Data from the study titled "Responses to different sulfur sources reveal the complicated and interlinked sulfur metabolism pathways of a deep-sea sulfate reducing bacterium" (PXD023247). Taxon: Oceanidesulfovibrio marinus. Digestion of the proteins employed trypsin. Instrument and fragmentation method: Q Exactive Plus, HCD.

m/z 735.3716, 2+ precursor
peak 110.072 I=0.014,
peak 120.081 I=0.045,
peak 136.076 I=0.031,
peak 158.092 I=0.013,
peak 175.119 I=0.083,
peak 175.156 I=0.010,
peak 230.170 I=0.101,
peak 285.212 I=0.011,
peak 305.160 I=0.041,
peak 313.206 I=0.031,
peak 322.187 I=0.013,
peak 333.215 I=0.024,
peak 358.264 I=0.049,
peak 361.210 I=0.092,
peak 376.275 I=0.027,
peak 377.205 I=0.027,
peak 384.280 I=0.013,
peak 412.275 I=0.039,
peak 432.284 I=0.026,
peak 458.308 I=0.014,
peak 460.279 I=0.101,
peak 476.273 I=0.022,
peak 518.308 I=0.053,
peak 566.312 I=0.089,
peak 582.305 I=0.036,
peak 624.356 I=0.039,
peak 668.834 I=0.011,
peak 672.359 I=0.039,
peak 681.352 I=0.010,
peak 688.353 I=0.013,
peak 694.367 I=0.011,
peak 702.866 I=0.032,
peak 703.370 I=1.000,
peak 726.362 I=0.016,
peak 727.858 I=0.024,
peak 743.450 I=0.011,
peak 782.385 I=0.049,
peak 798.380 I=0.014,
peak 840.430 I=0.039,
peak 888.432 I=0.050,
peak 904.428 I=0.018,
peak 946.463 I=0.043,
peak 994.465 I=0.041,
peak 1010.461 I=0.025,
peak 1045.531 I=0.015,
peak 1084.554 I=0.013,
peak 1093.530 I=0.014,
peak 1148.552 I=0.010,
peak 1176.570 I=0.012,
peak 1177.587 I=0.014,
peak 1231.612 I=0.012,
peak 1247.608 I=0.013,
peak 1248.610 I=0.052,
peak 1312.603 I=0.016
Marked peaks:
* 175.119 = y1
* 322.187 = y2
* 566.312 = y4
* 782.385 = y6
* 994.465 = y8
* 1093.530 = y9
* 377.205 = b1
* 476.273 = b2
* 688.353 = b4
* 904.428 = b6
* 1148.552 = b8
* 158.092 = y1-NH3
* 305.160 = y2-NH3
* 412.275 = b2-CH4SO
* 624.356 = b4-CH4SO
* 840.430 = b6-CH4SO
* 1084.554 = b8-CH4SO
* 703.370 = p-CH4SO^2
* 726.362 = p-H2O^2
* 120.081 = immonium F
* 230.170 = cleaved tag
Peptide call: (tmt)-M(ox)VPDTDLMFR
Certainty: probable
Chemical formula: C61[13C]4H105N14[15N]O19S2 | Calculated mass: 1468.7257 Da | Precursor error: +2.0 ppm | Bonds covered: 6 of 9 | Protein: Outer membrane homotrimeric porin (DQK91_00960, A0A6P1ZL49) | Taxon: Oceanidesulfovibrio marinus | Neutral mass: 1468.729 Da | Termini: one end was not made by the enzyme | Order taken from the database: P3-D4, T5-D6, L7-M8